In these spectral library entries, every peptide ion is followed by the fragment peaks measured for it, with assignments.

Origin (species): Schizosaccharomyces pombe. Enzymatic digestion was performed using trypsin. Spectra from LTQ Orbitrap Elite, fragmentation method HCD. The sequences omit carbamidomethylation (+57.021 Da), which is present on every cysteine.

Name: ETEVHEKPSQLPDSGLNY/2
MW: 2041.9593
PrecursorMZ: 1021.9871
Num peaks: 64
142.069 2
279.097 2 y2-NH3
296.123 11 y2
342.128 3 b3-H2O
360.140 6 b3
459.209 4 b4
470.221 5 int(PDSGL)
553.261 9 y5
568.270 2 a5
584.267 5 int(PDSGLN)
585.253 3
596.266 10 b5
707.298 3 b6-H2O
725.307 13 b6
745.858 5 b13^2+
748.320 3 y7-NH3
765.340 60 y7
780.364 2 b14-H2O^2+
789.378 5 b14^2+
792.886 10 y14^2+
808.876 4 b15-H2O^2+
817.885 11 b15^2+
835.383 2 b7-H2O
842.415 5 y15^2+
842.920 7 y15^2+ iso1
851.422 3
853.404 19 b7
856.915 3
860.432 7
865.420 8 b16-H2O^2+
874.427 31 b16^2+
878.425 11 y8
906.934 4 y16^2+
913.927 2
917.444 3
922.446 9 b17-H2O^2+
922.938 12 b17-NH3^2+
931.450 36 b17^2+
931.947 48 b17^2+ iso1
940.456 5
957.463 4 y17^2+
990.971 3
995.956 2
999.477 8
1003.976 6
1004.477 13
1012.981 67 parent-H2O^2+
1013.479 100 parent-NH3^2+
1037.484 2 b9
1147.519 3
1165.548 8 b10
1190.568 15 y11
1250.621 2
1260.613 8 b11-H2O
1278.628 48 b11
1318.665 8 y12
1319.650 5
1447.705 8 y13
1490.714 10 b13
1577.724 3 b14
1584.764 8 y14
1585.745 5
1634.732 3
1747.853 5 b16
Certainty: almost certain